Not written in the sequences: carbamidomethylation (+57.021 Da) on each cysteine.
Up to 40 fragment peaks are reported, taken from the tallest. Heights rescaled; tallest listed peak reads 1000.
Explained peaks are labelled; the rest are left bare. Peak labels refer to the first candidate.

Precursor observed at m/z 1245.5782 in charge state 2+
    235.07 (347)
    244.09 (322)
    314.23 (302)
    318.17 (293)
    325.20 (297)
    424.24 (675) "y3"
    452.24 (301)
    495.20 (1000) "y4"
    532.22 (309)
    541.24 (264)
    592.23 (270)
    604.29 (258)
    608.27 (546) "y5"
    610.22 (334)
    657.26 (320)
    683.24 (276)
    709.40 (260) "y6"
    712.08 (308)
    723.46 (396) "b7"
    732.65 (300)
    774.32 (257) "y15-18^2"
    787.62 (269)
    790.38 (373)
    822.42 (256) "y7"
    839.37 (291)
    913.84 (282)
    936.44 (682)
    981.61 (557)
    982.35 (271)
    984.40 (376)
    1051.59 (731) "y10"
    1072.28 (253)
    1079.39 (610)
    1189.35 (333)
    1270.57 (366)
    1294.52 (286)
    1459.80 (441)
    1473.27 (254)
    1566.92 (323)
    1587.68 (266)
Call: MTAM(ox)SNASDNASELAGTLTLAYNK
Certainty: medium
Not ruled out: M(ox)TAMSNASDNASELAGTLTLAYNK (very low)
Protein match: ATP synthase gamma chain (atpG, Q112Z7) | Position in protein: 271-294 | Protein's organism: Trichodesmium erythraeum

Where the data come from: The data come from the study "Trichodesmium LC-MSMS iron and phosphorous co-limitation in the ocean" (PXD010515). The sample under study is from Trichodesmium erythraeum IMS101. Sample details: strain: IMS101. Proteins were digested with trypsin. The spectra were recorded on Orbitrap Fusion. Fragment masses are of low resolution, good to about 0.5 m/z.